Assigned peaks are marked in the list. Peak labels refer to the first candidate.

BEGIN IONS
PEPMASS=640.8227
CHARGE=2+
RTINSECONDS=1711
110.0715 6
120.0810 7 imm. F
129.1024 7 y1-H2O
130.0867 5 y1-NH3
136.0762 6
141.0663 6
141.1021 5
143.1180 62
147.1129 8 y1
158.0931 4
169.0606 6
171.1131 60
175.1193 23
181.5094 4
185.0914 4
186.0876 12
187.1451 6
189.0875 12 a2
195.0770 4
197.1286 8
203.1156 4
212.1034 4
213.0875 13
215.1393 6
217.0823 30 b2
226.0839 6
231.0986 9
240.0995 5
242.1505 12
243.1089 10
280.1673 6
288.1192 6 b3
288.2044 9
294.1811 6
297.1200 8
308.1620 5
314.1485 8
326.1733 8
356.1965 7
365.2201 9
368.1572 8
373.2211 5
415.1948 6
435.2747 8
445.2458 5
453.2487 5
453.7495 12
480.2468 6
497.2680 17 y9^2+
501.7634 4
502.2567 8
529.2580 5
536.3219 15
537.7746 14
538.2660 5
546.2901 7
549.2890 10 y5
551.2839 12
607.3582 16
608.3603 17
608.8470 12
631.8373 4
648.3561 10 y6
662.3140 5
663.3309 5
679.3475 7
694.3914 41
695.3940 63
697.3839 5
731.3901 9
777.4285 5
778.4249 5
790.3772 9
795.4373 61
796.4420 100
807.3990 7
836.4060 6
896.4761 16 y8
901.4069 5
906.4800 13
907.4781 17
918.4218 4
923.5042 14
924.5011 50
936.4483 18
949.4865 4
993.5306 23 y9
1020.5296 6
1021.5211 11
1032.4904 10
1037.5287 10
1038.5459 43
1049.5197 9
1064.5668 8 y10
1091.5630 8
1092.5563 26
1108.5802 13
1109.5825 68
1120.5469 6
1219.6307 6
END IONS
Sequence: SEAPTFVSESVK
Confidence in the match: 0.99
Molecular formula: C56H89N13O21 | Calculated monoisotopic mass: 1279.6296 Da | Matched intensity: 12% | Cleavages seen: 6 of 11 | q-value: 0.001 | From protein: Nucleolar GTP-binding protein 2 (Ns2, Q7JXU4) | Protein positions: 494-505 | Order taken from the database: S1-E2, T5-F6, S8-V11

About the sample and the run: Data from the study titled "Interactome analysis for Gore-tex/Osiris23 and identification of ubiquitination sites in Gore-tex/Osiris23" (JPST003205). The origin of the sample is Drosophila melanogaster. Conditions of this sample: strain: Schneider 2 (S2) cells; material: cultured cells; medium: Sf-900II serum-free medium. Enzyme: trypsin.